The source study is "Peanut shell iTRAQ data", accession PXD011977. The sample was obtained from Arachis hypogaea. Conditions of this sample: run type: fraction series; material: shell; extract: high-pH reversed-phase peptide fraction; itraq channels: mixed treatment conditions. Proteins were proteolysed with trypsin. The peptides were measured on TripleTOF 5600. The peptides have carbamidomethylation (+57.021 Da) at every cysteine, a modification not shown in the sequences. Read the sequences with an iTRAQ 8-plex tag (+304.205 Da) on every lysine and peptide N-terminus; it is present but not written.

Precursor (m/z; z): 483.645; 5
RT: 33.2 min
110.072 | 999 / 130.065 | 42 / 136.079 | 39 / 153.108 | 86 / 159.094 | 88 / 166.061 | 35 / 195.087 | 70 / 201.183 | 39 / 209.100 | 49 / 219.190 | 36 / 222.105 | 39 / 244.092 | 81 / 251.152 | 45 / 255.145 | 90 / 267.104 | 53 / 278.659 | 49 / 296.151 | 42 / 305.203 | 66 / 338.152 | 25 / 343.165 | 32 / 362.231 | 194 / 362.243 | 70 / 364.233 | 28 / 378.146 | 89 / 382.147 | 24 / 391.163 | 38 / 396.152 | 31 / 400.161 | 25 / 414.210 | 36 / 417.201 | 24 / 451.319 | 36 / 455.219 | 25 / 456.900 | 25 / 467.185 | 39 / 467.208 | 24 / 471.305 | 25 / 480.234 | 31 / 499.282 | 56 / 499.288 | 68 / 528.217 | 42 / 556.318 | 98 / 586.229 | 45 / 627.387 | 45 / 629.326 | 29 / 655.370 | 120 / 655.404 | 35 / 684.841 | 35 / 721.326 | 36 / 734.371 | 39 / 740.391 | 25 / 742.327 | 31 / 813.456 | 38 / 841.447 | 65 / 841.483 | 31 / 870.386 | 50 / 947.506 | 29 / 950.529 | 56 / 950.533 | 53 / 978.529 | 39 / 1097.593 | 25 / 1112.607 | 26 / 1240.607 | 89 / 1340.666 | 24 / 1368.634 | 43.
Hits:
1. GHGVWHFDQVLLHEEAHV (near certain, 99%)
Modifications: only the fixed ones | Theoretical neutral mass: 2413.2234 Da | Explained intensity: 64% | Cleavages seen: 12 of 17 | Order not fixed by the main ion series: F7-D8, H13-E14, E15-A16, H17-V18
Peaks accounted for: 110.07 is immonium H; 362.23 is b1+; 655.37 is b4+; 556.32 is b3+; 255.15 is y2+; 1240.61 is b8+; 159.09 is immonium W; 244.09 is int DQ; 195.09 is int HG; 499.29 is b2+; 841.45 is b5+; 278.66 is b3++; 627.39 is a4+; 528.22 is int HFDQ; 978.53 is b6+; 467.19 is int HEEA; 734.37 is b10++; 391.16 is int FDQ; 414.21 is b8+++; 721.33 is y6+; 684.84 is b9++; 396.15 is int HEE; 480.23 is int HGVW; 947.51 is y8+; 364.23 is int LLH; 456.90 is b9+++; 455.22 is y4+; 400.16 is int HFD; 471.31 is a2+